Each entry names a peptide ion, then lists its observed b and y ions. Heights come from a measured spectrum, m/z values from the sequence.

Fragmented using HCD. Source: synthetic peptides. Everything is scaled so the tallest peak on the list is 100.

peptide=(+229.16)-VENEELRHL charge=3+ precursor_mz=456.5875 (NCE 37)
132.102 12 y(1)+
269.161 26 y(2)+
269.677 8 y(4)++
329.239 78 b(1)+
334.198 2 y(5)++
425.262 38 y(3)+
458.281 100 b(2)+
538.346 68 y(4)+
550.301 42 b(7)++
572.324 86 b(3)+
618.830 5 b(8)++
667.389 42 y(5)+
701.367 36 b(4)+
796.431 11 y(6)+
830.409 23 b(5)+
910.474 5 y(7)+
943.493 15 b(6)+
1039.517 3 y(8)+

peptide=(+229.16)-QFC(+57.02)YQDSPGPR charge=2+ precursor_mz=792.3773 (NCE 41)
175.119 41 y(1)+
272.172 11 y(2)+
329.193 4 y(3)+
358.229 54 b(1)+
426.246 35 y(4)+
505.297 18 b(2)+
513.278 100 y(5)+
665.328 26 b(3)+
828.391 8 b(4)+
919.427 6 y(8)+
956.450 7 b(5)+
1071.477 21 b(6)+
1079.458 4 y(9)+
1226.526 6 y(10)+
1409.636 5 b(10)+

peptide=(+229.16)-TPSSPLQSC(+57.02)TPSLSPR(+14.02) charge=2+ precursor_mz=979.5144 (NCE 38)
189.135 12 y(1)+
286.187 13 y(2)+
331.218 100 b(1)+
373.219 8 y(3)+
428.271 2 b(2)+
486.303 3 y(4)+
515.303 15 b(3)+
573.336 3 y(5)+
602.335 31 b(4)+
670.388 20 y(6)+
699.387 2 b(5)+
771.436 5 y(7)+
812.472 9 b(6)+
931.467 4 y(8)+
940.530 7 b(7)+
1018.499 10 y(9)+
1027.562 4 b(8)+
1146.557 5 y(10)+
1187.593 4 b(9)+
1356.694 9 y(12)+
1443.726 3 y(13)+
1530.758 3 y(14)+
1627.811 10 y(15)+

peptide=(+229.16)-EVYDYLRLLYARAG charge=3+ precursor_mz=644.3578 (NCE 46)
147.076 10 y(2)+
303.178 6 y(3)+
359.213 49 b(1)+
374.215 5 y(4)+
458.281 41 b(2)+
460.277 7 y(8)++
516.819 5 y(9)++
537.278 23 y(5)+
584.814 13 b(7)++
598.351 21 y(10)++
621.345 19 b(3)+
641.356 8 b(8)++
650.362 29 y(6)+
697.898 9 b(9)++
736.371 100 b(4)+
763.446 30 y(7)+
779.429 7 b(10)++
786.930 6 y(13)++
899.435 17 b(5)+

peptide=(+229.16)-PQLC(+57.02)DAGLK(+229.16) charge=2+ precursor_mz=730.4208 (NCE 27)
376.276 35 y(1)+
455.282 21 b(2)+
489.360 4 y(2)+
546.381 13 y(3)+
568.366 23 b(3)+
617.418 100 y(4)+
728.396 13 b(4)+
732.445 16 y(5)+
843.423 92 b(5)+
892.476 21 y(6)+
914.460 7 b(6)+
971.482 5 b(7)+
1005.560 14 y(7)+
1084.566 15 b(8)+
1133.619 4 y(8)+

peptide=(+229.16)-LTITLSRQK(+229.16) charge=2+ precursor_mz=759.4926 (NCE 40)
343.254 100 b(1)+
376.276 75 y(1)+
444.302 70 b(2)+
481.303 6 y(6)++
504.334 39 y(2)+
507.829 13 b(7)++
537.845 6 y(7)++
557.386 39 b(3)+
571.858 4 b(8)++
658.434 41 b(4)+
660.435 12 y(3)+
747.467 17 y(4)+
771.518 27 b(5)+
858.550 15 b(6)+
860.552 23 y(5)+
961.599 45 y(6)+
1014.651 18 b(7)+
1074.683 34 y(7)+
1175.731 94 y(8)+

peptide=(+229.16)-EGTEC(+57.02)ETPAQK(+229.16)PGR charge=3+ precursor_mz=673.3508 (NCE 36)
175.119 42 y(1)+
329.193 58 y(3)+
359.213 26 b(1)+
416.234 8 b(2)+
491.803 100 y(7)++
517.282 14 b(3)+
542.327 75 y(8)++
646.325 75 b(4)+
686.451 12 y(4)+
686.864 32 y(10)++
751.385 16 y(11)++
801.909 9 y(12)++
806.355 37 b(5)+
814.510 9 y(5)+
830.420 41 y(13)++
845.430 60 b(11)++
885.547 11 y(6)+
922.467 45 b(13)++
935.398 87 b(6)+
982.600 98 y(7)+
1036.445 48 b(7)+
1083.647 15 y(8)+

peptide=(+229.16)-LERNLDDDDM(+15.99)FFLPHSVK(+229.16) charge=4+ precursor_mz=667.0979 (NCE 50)
314.703 6 b(3)++
343.254 10 b(1)+
350.221 6 y(4)++
371.724 7 b(4)++
376.276 38 y(1)+
428.266 2 b(5)++
472.297 11 b(2)+
475.344 21 y(2)+
485.780 28 b(6)++
543.293 29 b(7)++
562.376 46 y(3)+
600.807 36 b(8)++
628.398 2 b(3)+
658.320 100 b(9)++
699.435 9 y(4)+
731.838 4 b(10)++
742.441 1 b(4)+
796.488 6 y(5)+
970.552 6 b(6)+
1085.579 4 b(7)+
1200.606 4 b(8)+
1315.633 9 b(9)+

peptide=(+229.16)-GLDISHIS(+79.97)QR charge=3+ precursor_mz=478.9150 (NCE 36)
175.119 14 y(1)+
287.192 5 b(1)+
303.178 8 y(2)+
400.276 12 b(2)+
426.742 2 b(6)++
515.303 100 b(3)+
628.387 17 b(4)+
715.419 20 b(5)+

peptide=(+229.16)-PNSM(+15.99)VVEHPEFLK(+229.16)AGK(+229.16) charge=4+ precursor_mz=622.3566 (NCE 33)
376.276 8 y(1)+
431.300 3 y(4)++
433.297 4 y(2)+
449.952 10 y(8)+++
487.842 5 y(5)++
495.638 8 y(9)+++
504.334 5 y(3)+
538.652 2 y(10)+++
561.376 12 y(6)++
570.289 10 b(8)++
625.897 11 y(7)++
674.424 100 y(8)++
742.953 8 y(9)++
774.402 6 b(5)+
807.474 3 y(10)++
857.009 2 y(11)++
873.470 4 b(6)+
1002.513 8 b(7)+

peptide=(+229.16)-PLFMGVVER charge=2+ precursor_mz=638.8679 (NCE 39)
175.119 100 y(1)+
304.162 7 y(2)+
327.223 3 b(1)+
403.230 5 y(3)+
440.307 26 b(2)+
502.298 2 y(4)+
587.375 26 b(3)+
690.360 13 y(6)+
718.416 12 b(4)+
775.437 42 b(5)+
837.429 16 y(7)+
874.506 34 b(6)+
950.513 9 y(8)+
973.574 12 b(7)+
1102.617 15 b(8)+